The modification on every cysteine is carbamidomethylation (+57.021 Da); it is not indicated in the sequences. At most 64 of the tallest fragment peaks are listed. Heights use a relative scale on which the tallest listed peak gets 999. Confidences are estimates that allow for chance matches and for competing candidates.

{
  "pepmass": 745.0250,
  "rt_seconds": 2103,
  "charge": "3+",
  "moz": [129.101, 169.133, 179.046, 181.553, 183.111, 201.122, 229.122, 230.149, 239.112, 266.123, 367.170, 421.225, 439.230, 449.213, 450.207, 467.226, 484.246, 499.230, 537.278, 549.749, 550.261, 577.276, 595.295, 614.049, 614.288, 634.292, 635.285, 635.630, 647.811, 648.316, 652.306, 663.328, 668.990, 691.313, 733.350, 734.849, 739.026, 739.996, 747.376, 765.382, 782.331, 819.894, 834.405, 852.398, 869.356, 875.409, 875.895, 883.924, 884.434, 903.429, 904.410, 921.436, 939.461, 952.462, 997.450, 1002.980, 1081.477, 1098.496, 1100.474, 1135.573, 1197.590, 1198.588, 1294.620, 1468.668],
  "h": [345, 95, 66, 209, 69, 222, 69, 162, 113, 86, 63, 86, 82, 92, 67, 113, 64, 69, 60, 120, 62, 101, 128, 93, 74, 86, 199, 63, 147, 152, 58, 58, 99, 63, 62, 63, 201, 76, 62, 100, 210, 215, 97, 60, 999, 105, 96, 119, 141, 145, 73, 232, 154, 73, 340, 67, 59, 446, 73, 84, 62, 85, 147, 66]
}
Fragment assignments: y1 +C 179.046 | y6 782.331 | y7 +S 869.356 | y8 +K 997.450 | y8^2 499.230 | y9 +T 1098.496 | y9^2 549.749 | y10 +V 1197.590 | y11 +P 1294.620 | y11^2 647.811 | y13 +SS 1468.668 | y13^2 734.849 | y15^2 +GL 819.894 | y16^2 +Q 883.924 | y17^2 +H 952.462 | y18^2 +T 1002.980 | y18^3 668.990 | b2 +EV 229.122 | b4 +TH 467.226 | b5 +Q 595.295 | b6 +G 652.306 | b7 +L 765.382 | b9 +SS 939.461 | b11 +PV 1135.573 | y9-NH3 1081.477 | y16-NH3^2 875.409 | b4-H2O 449.213 | b5-H2O 577.276 | b6-H2O 634.292 | b6-NH3 635.285 | b7-H2O 747.376 | b8-H2O 834.405 | b9-H2O 921.436 | a2 201.122 | a4 439.230 | parent-H2O^3 739.026 | int TK 230.149 | int TH 239.112 | int HQ 266.123 | int THQ 367.170 | y11^2 13C 648.316 | y10 13C 1198.588
Top candidate: EVTHQGLSSPVTKSFNRGEC (prob. 99%)
Mass error: -2.8 ppm
Explained intensity: 74%
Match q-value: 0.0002

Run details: Taxonomy: Homo sapiens. Conditions of this sample: material: tear fluid; extract: endogenous peptides (10 kDa filtrate). Which protease was used? None; the peptides were measured undigested. Instrument = Orbitrap Eclipse; fragmentation = HCD.